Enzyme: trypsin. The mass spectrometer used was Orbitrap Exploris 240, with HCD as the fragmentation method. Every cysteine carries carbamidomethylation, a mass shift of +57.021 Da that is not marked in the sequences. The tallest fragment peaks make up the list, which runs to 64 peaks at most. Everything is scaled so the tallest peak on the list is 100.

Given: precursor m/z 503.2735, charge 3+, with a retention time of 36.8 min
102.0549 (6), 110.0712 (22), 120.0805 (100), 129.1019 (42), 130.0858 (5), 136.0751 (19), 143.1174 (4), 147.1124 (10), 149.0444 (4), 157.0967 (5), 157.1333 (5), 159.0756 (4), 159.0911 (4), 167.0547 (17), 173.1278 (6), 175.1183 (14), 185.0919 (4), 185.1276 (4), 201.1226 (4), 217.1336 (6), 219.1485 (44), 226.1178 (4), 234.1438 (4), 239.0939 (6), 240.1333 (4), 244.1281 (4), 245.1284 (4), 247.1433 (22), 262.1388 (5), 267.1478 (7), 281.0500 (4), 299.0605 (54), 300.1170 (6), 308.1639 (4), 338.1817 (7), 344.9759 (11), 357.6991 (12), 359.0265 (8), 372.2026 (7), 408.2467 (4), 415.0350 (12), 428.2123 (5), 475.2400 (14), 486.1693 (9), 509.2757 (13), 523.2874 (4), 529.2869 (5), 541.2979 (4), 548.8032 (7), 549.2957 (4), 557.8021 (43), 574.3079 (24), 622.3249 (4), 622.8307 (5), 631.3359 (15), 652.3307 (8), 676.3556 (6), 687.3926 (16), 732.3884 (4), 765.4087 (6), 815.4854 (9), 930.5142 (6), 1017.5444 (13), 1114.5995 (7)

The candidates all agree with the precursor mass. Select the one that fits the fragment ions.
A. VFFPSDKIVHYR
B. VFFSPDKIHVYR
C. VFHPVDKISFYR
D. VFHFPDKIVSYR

The peptide is VFFPSDKIVHYR (A).

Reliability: high
Ions assigned:
- imm H, 110.0712
- imm F, 120.0805
- imm Y, 136.0751
- internal PS-CO, 157.0967
- y1, 175.1183
- internal PS, 185.0919
- internal FP-CO, 217.1336
- a2, 219.1485
- internal DK, 244.1281
- internal FP, 245.1284
- b2, 247.1433
- internal PSD, 300.1170
- y2, 338.1817
- y9^3+, 372.2026
- y6^2+, 408.2467
- internal PSDK, 428.2123
- y3, 475.2400
- y8^2+, 509.2757
- internal PSDKI, 541.2979
- y9^2+, 557.8021
- y4, 574.3079
- y10-H2O^2+, 622.3249
- y10-H2O^2+ iso1, 622.8307
- y10^2+, 631.3359
- y5, 687.3926
- y6, 815.4854
- y7, 930.5142
- y8, 1017.5444
- y9, 1114.5995